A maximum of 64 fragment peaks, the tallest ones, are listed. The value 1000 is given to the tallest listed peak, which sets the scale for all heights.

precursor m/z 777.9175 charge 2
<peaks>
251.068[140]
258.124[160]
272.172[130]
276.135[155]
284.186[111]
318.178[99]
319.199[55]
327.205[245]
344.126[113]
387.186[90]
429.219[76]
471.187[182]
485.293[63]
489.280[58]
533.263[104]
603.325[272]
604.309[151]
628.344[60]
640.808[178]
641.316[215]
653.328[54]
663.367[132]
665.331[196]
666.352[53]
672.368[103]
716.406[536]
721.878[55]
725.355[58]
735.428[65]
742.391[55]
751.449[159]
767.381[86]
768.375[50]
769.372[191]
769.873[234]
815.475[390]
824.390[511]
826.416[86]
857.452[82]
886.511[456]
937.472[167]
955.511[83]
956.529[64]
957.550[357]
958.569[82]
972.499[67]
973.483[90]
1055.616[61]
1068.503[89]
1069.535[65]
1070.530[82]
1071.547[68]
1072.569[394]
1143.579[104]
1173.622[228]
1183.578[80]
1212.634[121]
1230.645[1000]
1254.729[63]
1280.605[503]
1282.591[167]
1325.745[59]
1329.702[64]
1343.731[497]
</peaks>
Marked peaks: 663.367 (y6) | 533.263 (y5-NH3) | 857.452 (y8) | 429.219 (y8^2+) | 1071.547 (y10)
Best hit: LLWAVDHGLQSTSK
Confidence: 60%
Not ruled out: other (40%)
Probably mixed in: QFPDMIGYASQGGGK/2 at m/z 778.36, with 276.135 (b2) | 318.178 (y4) | 604.309 (y7) | 824.390 (y9) | 937.472 (y10)

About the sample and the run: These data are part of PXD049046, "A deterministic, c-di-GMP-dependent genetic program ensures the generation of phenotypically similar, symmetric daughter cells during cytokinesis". The specimen is from Myxococcus xanthus. Sample conditions: material: cells; treatment: biotin 100 µM and cephalexin 35 µg/ml; time: 4 h; medium: 1% CTT liquid medium; extract: streptavidin enrichment of biotinylated proteins, on-bead tryptic digest. Digestion of the proteins employed trypsin. Instrument = Orbitrap Exploris 480; fragmentation = HCD.